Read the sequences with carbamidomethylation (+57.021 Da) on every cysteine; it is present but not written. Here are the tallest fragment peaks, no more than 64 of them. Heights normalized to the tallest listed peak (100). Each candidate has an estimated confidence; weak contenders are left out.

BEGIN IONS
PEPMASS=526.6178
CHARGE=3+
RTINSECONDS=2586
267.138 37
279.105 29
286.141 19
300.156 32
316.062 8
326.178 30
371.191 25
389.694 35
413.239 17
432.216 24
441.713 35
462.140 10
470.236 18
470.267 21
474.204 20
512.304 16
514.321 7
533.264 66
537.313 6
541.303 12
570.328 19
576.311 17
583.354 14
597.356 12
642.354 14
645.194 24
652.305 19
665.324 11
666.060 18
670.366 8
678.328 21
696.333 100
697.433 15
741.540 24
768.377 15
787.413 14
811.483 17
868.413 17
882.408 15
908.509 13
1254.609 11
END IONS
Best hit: LVLADALWYTQER
ID confidence: 99%
Molecular formula: C73H112N18O21; Calculated mass: 1576.8249 Da; Share of listed intensity explained: 44%; Cleavages seen: 6 of 12; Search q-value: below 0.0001; Protein's organism: Caulobacter vibrioides
Peak identities: 432.216 (y3+); 533.264 (y4+); 267.138 (y4++); 696.333 (y5+); 882.408 (y6+); 441.713 (y6++); 512.304 (b5+); 583.354 (b6+); 678.328 (y5-H2O+); 300.156 (LAD internal); 371.191 (LADA internal)

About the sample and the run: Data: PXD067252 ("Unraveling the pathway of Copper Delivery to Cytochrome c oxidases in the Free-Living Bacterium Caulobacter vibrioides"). Derived from Caulobacter vibrioides NA1000. The sample: strain: NA1000; material: whole cells. Digestion protease: trypsin. The instrument used was timsTOF Pro.